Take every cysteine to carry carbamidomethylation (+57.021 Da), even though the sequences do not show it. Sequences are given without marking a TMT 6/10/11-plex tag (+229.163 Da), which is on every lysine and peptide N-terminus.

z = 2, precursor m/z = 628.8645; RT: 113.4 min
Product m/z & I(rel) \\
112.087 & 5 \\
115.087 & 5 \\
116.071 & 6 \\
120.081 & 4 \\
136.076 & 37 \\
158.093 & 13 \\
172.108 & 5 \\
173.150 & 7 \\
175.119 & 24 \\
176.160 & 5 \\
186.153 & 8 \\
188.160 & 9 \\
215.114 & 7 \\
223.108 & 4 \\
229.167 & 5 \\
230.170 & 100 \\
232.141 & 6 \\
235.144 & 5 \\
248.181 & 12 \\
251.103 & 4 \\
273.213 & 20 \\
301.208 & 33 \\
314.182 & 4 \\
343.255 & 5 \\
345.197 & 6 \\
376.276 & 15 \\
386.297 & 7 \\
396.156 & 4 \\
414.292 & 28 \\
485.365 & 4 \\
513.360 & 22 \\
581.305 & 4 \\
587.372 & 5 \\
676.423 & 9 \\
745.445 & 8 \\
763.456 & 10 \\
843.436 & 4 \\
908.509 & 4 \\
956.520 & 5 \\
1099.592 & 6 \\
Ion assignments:
- 175.119: y1 +R
- 232.141: y2 +G
- 581.305: y5 +SYV
- 843.436: y7 +VY
- 956.520: y8 +L
- 301.208: b1 +A
- 414.292: b2 +L
- 513.360: b3 +V
- 676.423: b4 +Y
- 763.456: b5 +S
- 158.093: y1-NH3
- 215.114: y2-NH3
- 314.182: y3-NH3
- 745.445: b5-H2O
- 908.509: b6-H2O
- 273.213: a1
- 386.297: a2
- 485.365: a3
- 223.108: internal-YS-CO
- 251.103: internal-YS
- 112.087: imm R-NH3
- 136.076: imm Y
- 230.170: cleaved tag
Putative peptide: ALVYSYVGR 0.99
Modifications: only the fixed ones | Calculated monoisotopic mass: 1255.7128 Da | Precursor mass error: +1.3 ppm | Explained intensity: 77% | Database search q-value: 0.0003 | Species: Emiliania huxleyi | Observed mass: 1255.714 Da | Order not shown by the fragments: Y6-V7

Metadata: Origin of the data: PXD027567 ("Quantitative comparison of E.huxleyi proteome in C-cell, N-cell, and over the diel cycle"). The sample was obtained from Emiliania huxleyi. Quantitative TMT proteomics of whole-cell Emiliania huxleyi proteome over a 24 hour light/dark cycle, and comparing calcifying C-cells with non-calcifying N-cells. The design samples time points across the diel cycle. The protein sample was treated with trypsin for digestion. Instrument and fragmentation method: Q Exactive HF, HCD.